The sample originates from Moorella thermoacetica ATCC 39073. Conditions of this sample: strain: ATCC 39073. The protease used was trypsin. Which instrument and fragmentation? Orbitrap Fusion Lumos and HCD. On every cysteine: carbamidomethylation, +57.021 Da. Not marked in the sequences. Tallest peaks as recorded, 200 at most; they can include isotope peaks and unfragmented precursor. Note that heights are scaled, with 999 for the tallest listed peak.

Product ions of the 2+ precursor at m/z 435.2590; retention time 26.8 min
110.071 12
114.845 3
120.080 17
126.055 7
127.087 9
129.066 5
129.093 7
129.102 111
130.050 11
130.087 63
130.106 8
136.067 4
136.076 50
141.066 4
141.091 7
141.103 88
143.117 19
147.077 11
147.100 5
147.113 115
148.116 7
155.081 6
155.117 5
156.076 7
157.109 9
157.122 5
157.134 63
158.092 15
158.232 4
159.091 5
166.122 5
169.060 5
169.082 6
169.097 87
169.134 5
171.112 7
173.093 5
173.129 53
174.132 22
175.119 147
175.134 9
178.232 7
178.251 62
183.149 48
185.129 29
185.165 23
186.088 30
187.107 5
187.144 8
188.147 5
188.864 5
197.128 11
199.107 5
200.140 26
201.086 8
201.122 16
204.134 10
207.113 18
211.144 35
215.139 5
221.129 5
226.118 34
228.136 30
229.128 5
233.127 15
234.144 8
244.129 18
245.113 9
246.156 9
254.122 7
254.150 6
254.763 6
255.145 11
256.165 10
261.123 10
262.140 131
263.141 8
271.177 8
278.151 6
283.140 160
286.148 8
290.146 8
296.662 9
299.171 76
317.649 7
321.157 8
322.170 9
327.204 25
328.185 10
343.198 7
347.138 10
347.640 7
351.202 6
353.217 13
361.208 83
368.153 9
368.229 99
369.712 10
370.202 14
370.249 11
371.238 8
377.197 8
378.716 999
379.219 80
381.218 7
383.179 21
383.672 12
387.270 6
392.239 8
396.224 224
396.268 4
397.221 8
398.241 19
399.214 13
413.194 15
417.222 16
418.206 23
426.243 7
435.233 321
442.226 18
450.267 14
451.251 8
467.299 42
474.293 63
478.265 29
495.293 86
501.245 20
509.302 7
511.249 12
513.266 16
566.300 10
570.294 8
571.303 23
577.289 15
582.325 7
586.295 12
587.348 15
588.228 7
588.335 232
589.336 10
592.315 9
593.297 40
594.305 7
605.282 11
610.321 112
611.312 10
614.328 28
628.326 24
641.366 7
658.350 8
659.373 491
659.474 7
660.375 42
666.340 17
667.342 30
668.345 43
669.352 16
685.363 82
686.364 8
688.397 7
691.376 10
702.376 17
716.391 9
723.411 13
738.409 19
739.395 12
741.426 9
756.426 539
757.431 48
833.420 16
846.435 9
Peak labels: 129.102 is y(1)-H2O, 130.087 is y(1)-NH3, 130.106 is y(1)-H2O 13C, 141.103 is int PA-CO, 147.113 is y(1), 148.116 is y(1) 13C, 158.092 is int AN-CO, 169.097 is int PA, 183.149 is a(2), 186.088 is int AN, 200.140 is int NL-CO, 211.144 is b(2), 228.136 is int NL, 244.129 is y(2)-H2O, 245.113 is y(2)-NH3, 262.140 is y(2), 263.141 is y(2) 13C, 283.140 is int PAN, 299.171 is int ANL, 327.204 is int NLV, 328.185 is int LVD, 343.198 is y(3)-H2O, 361.208 is y(3), 368.229 is a(4), 369.712 is y(7)-H2O++, 370.202 is y(7)-NH3++, 378.716 is y(7)++, 379.219 is y(7)++ 13C, 396.224 is b(4), 398.241 is int ANLV, 474.293 is y(4), 495.293 is int PANLV, 588.335 is y(5), 589.336 is y(5) 13C, 610.321 is int PANLVD, 641.366 is y(6)-H2O, 659.373 is y(6), 660.375 is y(6) 13C, 723.411 is b(7), 738.409 is y(7)-H2O, 739.395 is y(7)-NH3, 756.426 is y(7), 757.431 is y(7) 13C
Top hit: IPANLVDK, secure
Modifications: none
Molecular formula: C39H68N10O12
Theoretical neutral mass: 868.5018 Da
Precursor error: +1.9 ppm
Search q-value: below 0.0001
Order not fixed by the main ion series: none